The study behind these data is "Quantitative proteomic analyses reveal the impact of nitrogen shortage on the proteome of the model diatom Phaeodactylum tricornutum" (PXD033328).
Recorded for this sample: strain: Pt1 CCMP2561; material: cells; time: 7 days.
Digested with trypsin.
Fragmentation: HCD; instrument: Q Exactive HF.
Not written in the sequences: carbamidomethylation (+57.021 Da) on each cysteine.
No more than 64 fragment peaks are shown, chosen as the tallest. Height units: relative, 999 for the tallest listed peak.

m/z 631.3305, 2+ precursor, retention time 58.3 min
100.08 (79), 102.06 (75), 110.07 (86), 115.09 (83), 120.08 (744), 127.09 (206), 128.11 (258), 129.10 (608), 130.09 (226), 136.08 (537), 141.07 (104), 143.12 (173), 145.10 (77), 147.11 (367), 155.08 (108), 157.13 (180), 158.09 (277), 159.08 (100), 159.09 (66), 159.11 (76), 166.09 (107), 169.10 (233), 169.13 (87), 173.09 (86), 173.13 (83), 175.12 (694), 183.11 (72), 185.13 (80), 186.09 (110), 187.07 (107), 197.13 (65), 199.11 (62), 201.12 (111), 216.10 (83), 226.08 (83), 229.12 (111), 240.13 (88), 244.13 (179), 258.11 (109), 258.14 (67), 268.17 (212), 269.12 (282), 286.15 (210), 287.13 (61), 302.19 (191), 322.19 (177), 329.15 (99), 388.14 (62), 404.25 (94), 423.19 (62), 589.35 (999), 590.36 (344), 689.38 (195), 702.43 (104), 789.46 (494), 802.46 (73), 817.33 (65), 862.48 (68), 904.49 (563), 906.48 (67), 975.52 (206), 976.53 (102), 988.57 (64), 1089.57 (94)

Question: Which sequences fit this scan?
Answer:
- ATNADSLPAVFR (confidence 99%)

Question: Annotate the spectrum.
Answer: immonium F 120.08 | a2 145.10 | b2-H2O 155.08 | y1-NH3 158.09 | internal-AD-CO 159.08 | internal-PA 169.10 | b2 173.09 | internal-SL-CO 173.13 | y1 175.12 | internal-SL-H2O 183.11 | internal-NA 186.09 | internal-AD 187.07 | internal-SL 201.12 | internal-TN 216.10 | internal-PAV 268.17 | b3-H2O 269.12 | b3 287.13 | y2 322.19 | internal-NADS 388.14 | y5 589.35 | y6 702.43 | y7 789.46 | y8 904.49 | y9 975.52 | y10 1089.57

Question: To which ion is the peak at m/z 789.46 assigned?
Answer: The peak at m/z 789.46 is y7: the last 7 residues (SLPAVFR), charge 1+.